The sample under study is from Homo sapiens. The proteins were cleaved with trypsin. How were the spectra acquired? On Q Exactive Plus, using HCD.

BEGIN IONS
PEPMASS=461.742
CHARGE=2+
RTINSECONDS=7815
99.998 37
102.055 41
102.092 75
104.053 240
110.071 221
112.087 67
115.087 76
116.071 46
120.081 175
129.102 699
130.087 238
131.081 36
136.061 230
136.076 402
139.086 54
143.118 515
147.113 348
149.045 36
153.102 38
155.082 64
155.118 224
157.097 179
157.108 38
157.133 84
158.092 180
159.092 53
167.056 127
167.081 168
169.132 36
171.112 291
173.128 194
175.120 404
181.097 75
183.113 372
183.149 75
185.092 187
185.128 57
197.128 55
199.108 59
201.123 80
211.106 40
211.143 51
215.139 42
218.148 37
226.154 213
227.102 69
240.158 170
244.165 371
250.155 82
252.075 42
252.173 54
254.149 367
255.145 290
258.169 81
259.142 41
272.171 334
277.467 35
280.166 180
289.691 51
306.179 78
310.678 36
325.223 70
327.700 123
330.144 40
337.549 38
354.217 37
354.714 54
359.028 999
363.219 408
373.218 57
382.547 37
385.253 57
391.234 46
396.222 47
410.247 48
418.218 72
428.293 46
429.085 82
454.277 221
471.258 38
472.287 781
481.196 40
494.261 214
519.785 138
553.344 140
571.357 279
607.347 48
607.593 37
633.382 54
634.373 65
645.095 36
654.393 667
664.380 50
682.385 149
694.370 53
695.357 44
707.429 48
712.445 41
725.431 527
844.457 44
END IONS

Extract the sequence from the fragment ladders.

With m/z 461.742 and charge 2+, the precursor has a neutral mass of 921.469 Da.

y ladder, starting at 19.018 for water plus a proton, read from the C-terminus:
y1 175.120: +156.102 = R
y2 272.171: +97.051 = P
y3 385.253: +113.082 = L/I
y4 472.287: +87.034 = S
y5 571.357: +99.070 = V
The whole peptide (MH+) lies 351.12 above the last y ion, matching a gap that this step does not resolve

Reading, N- to C-terminus: {351.12}VSLPR (unresolved stretches are given as masses). Each L may be isoleucine.

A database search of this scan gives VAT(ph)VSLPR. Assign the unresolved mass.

Gap 351.12 -> VAT(ph) (351.120)
Total: 921.468 Da calculated, 921.469 Da from the precursor.

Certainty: 0.99
Identified fragments:
- 112.087: imm(R-17)
- 143.118: a_2
- 153.102: b_2-18
- 157.108: y_1-18
- 158.092: y_1-17
- 171.112: b_2
- 175.120: y_1
- 254.149: b_3-98
- 255.145: y_2-17
- 272.171: y_2
- 327.700: y_6-98^2
- 363.219: y_7-98^2
- 385.253: y_3
- 454.277: y_4-18
- 472.287: y_4
- 571.357: y_5
- 654.393: y_6-98
- 725.431: y_7-98